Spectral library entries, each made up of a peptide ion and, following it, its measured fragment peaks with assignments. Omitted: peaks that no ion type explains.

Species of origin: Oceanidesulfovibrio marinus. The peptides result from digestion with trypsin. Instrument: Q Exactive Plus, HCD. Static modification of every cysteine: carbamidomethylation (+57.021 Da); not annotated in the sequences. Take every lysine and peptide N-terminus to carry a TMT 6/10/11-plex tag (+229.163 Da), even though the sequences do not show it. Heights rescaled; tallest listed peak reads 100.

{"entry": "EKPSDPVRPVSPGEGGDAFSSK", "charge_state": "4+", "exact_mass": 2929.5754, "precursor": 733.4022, "ms2": {"120.081": [39, "immonium F"], "191.118": [4, "int(AF-CO)"], "207.112": [3, "int(FS-CO)"], "219.113": [3, "int(AF)"], "230.170": [16, "whole tag"], "235.107": [4, "int(FS)"], "244.092": [2, "int(GEG)"], "331.218": [2, "a1+"], "340.202": [3, "y4-H2O++"], "349.206": [5, "y4++"], "358.738": [10, "b2++"], "359.212": [2, "b1+"], "376.275": [22, "y1+"], "463.307": [39, "y2+"], "508.294": [100, "b5++"], "532.329": [3, "y3-H2O+"], "550.339": [82, "y3+"], "602.353": [16, "b13+++"], "640.819": [3, "y11++"], "645.362": [11, "b14+++"], "664.373": [3, "b15+++"], "664.706": [5, "b15+++ isotope"], "683.377": [8, "b16+++"], "697.408": [33, "y4+"], "721.720": [69, "b17+++"], "728.899": [16, "precursor-H2O++++"], "729.148": [21, "precursor-NH3++++"], "729.399": [19, "precursor-NH3++++ isotope"], "745.398": [45, "b18+++"], "768.444": [14, "y5+"], "794.421": [13, "b19+++"], "817.472": [2, "b11-NH3++"], "823.433": [9, "b20+++"], "825.982": [3, "b11++"], "826.482": [4, "b11++ isotope"], "858.122": [2, "y21+++"], "883.473": [2, "y6+"], "940.498": [2, "y7+"], "958.506": [37, "y17++"], "967.539": [9, "b14++"], "996.056": [2, "b15++"], "996.553": [4, "b15++ isotope"], "997.516": [4, "y8+"], "1015.579": [8, "b5+"], "1024.563": [5, "b16++"], "1082.074": [17, "b17++"], "1108.058": [2, "y20++"], "1108.562": [5, "y20++ isotope"], "1117.593": [19, "b18++"]}}
Probability: 99%

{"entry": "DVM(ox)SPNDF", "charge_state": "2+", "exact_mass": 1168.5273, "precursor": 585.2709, "ms2": {"120.081": [100, "immonium F"], "166.086": [19, "y1+"], "230.170": [27, "whole tag"], "281.112": [12, "y2+"], "345.196": [12, "b1+"], "416.270": [6, "a2+"], "444.264": [22, "b2+"], "475.180": [8, "y4-NH3+"], "492.207": [7, "y4+"], "527.302": [14, "b3-CH4SO+"], "591.300": [37, "b3+"], "614.333": [19, "b4-CH4SO+"], "650.336": [12, "a4+"], "660.322": [10, "b4-H2O+"], "678.331": [49, "b4+"], "889.430": [9, "b6+"], "1004.453": [6, "b7+"]}}
Probability: 99%

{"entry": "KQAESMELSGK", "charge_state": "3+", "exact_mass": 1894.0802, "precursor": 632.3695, "ms2": {"102.055": [6, "immonium E"], "230.170": [63, "whole tag"], "294.218": [7, "b1++"], "358.246": [15, "b2++"], "376.275": [68, "y1+"], "393.765": [22, "b3++"], "433.297": [53, "y2+"], "438.737": [20, "y6-NH3++"], "458.286": [64, "b4++"], "501.802": [48, "b5++"], "520.329": [100, "y3+"], "558.316": [5, "b6-H2O++"], "567.323": [44, "b6++"], "587.430": [5, "b1+"], "626.366": [56, "precursor-H2O+++"], "688.386": [52, "b8++"], "731.902": [22, "b9++"], "762.456": [26, "y5+"], "893.497": [11, "y6+"], "915.565": [5, "b4+"], "980.530": [13, "y7+"], "1109.571": [4, "y8+"], "1262.680": [4, "b7+"]}}
Probability: 99%

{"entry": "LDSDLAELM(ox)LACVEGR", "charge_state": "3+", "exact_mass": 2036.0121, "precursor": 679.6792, "ms2": {"102.055": [11, "immonium E"], "175.119": [5, "y1+"], "230.170": [96, "whole tag"], "232.140": [19, "y2+"], "315.259": [37, "a1+"], "343.254": [100, "b1+"], "361.182": [9, "y3+"], "460.251": [6, "y4+"], "620.281": [23, "y5+"], "660.340": [27, "b4+"], "691.318": [35, "y6+"], "773.423": [25, "b5+"], "804.406": [23, "y7+"], "844.461": [19, "b6+"], "887.443": [10, "y8-CH4SO+"], "951.445": [5, "y8+"], "973.501": [47, "b7+"], "1086.591": [5, "b8+"]}}
Probability: 99%